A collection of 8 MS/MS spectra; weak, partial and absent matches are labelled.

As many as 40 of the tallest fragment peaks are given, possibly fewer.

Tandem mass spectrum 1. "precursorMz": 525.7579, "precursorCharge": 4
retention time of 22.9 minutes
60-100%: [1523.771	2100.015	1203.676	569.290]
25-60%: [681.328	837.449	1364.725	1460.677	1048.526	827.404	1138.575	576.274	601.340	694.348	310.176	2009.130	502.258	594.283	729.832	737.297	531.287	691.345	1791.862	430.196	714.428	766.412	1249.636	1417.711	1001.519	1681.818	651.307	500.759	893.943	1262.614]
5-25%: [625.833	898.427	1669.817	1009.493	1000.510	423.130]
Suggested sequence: DKADFC[+57.0215]IIHYAGK[+57.0215]VDYK
Conf.: low, 50%
Alternative assignments: DKADFC[+57.0215]IIHYAGKVD[+57.0215]YK - very low, 20%
Interpreted peaks for the first candidate: y12 at 1523.77, y9^2+ at 569.29, y7 at 837.45, y13-NH3^2+ at 827.40, y2 at 310.18, b6 at 737.30, b4 at 430.20, y6 at 766.41, y8 iso1 at 1001.52, y8^2+ at 500.76, y10^2+ at 625.83, y8 at 1000.51

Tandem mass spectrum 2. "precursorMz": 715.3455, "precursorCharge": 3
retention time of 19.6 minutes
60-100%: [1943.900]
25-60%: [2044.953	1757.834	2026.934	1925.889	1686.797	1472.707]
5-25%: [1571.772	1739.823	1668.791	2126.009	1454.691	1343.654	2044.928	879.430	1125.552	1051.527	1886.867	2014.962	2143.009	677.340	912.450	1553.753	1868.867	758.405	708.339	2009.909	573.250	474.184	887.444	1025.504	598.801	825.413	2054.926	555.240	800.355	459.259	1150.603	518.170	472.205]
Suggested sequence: VTGEADVEFATHED[-18.0106]AVAAMAK
Conf.: medium, 65%
Alternative assignments: VTGEADVEFAT[-18.0106]HEDAVAAMAK - very low, 10%; VTGEADVEFATHE[-18.0106]DAVAAMAK - very low, 10%
Interpreted peaks for the first candidate: y19 at 1943.90, y17 at 1757.83, y20-H2O at 2026.93, y19-H2O at 1925.89, y16 at 1686.80, y14 at 1472.71, y15 at 1571.77, y17-H2O at 1739.82, y16-H2O at 1668.79, y14-H2O at 1454.69, y13 at 1343.65, y20 at 2044.93, y17^2+ at 879.43, y11 at 1125.55, y18 at 1886.87, y15-H2O at 1553.75, y18-H2O at 1868.87, y8 at 758.41, b6 at 573.25, y9 at 887.44, y12^2+ at 598.80, b6-H2O at 555.24

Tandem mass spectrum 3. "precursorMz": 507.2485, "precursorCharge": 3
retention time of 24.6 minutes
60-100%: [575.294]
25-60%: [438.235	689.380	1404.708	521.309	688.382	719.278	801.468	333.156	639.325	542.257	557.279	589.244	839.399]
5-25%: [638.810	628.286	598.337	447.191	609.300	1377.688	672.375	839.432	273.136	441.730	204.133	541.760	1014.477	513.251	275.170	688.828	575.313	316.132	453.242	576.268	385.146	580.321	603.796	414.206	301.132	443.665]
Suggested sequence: DKAD[-18.0106]FC[+57.0215]IIHYAGK
Conf.: medium, 80%
Alternative assignments: D[-18.0106]KADFC[+57.0215]IIHYAGK - very low, 5%
Interpreted peaks for the first candidate: y5 at 575.29, y4 at 438.24, y12 at 1404.71, y6 at 688.38, b6 at 719.28, y7 at 801.47, y11^2+ at 638.81, y2 at 204.13, b9^2+ at 541.76, y3 at 275.17, internal AD[-18.0106]F at 316.13

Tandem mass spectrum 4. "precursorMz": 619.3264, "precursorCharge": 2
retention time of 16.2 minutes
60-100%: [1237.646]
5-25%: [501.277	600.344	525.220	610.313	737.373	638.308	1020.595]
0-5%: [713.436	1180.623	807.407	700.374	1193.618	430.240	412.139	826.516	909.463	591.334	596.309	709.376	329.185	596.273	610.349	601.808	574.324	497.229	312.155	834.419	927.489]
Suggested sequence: GC[+57.0215]H[+57.0215]LLVATPGR
Conf.: fairly high, 90%
Bonds covered: 8 of 10; Residues whose order the peaks leave open: P9-R11
Interpreted peaks: p at 1237.65, y5 at 501.28, y6 at 600.34, b4 at 525.22, p-H2O^2+ at 610.31, b6 at 737.37, b5 at 638.31, y9 at 1020.60, y7 at 713.44, y10 at 1180.62, y4 at 430.24, b3 at 412.14, y8 at 826.52, b8 at 909.46, a6 at 709.38, a4 at 497.23

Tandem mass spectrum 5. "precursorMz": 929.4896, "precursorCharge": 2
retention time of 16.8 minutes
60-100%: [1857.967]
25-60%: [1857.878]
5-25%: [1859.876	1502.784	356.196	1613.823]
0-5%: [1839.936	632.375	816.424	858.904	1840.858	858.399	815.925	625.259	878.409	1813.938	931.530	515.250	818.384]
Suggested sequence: [+57.0215]-VAQPSITDNKDGTVTVR
Conf.: low, 40%
Interpreted peaks: p at 1857.97, y14 at 1502.78, b3 at 356.20, y15-NH3 at 1613.82, y6 at 632.38, y15^2+ iso1 at 816.42, y15^2+ at 815.93

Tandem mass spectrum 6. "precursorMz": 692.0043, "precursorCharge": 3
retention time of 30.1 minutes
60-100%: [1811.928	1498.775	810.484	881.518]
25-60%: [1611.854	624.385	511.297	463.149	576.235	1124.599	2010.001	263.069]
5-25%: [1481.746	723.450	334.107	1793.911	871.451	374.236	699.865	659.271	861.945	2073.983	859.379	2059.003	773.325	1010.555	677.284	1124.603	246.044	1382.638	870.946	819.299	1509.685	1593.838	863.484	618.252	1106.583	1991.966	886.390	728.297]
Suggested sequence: DM[+15.9949]AELTC[+57.0215]LNEASVLHNLK
Conf.: high, 99%
Bonds covered: 13 of 17; Peptide ends: one end was not made by the enzyme; Residues whose order the peaks leave open: D1-M2, C7-L8, N16-K18
Interpreted peaks: y16 at 1811.93, y13 at 1498.78, y7 at 810.48, y8 at 881.52, y14 at 1611.85, y5 at 624.39, y4 at 511.30, b4 at 463.15, b5 at 576.24, b2 at 263.07, y13-NH3 at 1481.75, y6 at 723.45, b3 at 334.11, y16-H2O at 1793.91, y15^2+ iso1 at 871.45, y3 at 374.24, b6-H2O at 659.27, y15-H2O^2+ at 861.95, p at 2073.98, y9 at 1010.56, b6 at 677.28, y10 at 1124.60, y15^2+ at 870.95, b7-H2O at 819.30, y14-H2O at 1593.84, y10-H2O at 1106.58, b8-CH4SO at 886.39

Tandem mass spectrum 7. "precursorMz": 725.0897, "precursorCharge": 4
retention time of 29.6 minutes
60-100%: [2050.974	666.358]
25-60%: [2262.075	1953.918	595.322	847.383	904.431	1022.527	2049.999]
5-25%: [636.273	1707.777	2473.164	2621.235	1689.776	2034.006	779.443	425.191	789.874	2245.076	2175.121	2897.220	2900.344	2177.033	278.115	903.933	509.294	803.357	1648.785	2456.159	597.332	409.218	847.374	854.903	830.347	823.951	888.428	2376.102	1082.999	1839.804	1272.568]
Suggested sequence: YNFPNPNPVVEDDMDKNEIASVAYR
Conf.: medium, 75%
Interpreted peaks: y18 at 2050.97, y6 at 666.36, y20 at 2262.08, y17 at 1953.92, y5 at 595.32, y9 at 1022.53, b5 at 636.27, y22 at 2473.16, y7 at 779.44, y20-NH3 at 2245.08, b2 at 278.12, y22-NH3 at 2456.16, y3 at 409.22, b7 at 847.37, b7-NH3 at 830.35, y21 at 2376.10, y19^2+ at 1083.00

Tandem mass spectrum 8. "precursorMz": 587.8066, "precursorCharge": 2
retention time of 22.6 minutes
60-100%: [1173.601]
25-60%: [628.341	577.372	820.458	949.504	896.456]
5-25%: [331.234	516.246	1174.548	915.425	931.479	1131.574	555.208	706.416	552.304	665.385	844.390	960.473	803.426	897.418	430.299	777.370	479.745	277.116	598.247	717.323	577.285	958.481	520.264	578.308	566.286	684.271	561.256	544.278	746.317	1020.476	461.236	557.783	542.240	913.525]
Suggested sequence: AT[-18.0106]AENEFVALK
Conf.: medium, 80%
Alternative assignments: ATAE[-18.0106]NEFVALK - very low, 5%
Interpreted peaks for the first candidate: y5 at 577.37, y7 at 820.46, y8 at 949.50, y3 at 331.23, b9 at 915.43, y8-H2O at 931.48, y6 at 706.42, b8 at 844.39, y7-NH3 at 803.43, b9-H2O at 897.42, y4 at 430.30, b6 at 598.25

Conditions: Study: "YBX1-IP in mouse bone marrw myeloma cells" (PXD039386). Biological source: Mus musculus. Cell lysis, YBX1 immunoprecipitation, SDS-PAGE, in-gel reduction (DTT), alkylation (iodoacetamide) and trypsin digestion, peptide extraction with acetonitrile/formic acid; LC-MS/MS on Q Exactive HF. Sample details: material: bone marrow myeloma cells; treatment: immunoprecipitation with anti-YBX1 antibody; extract: YBX1 immunoprecipitate, in-gel trypsin digest. Proteins were cut into peptides with trypsin. Data were collected with CID fragmentation on Q Exactive HF.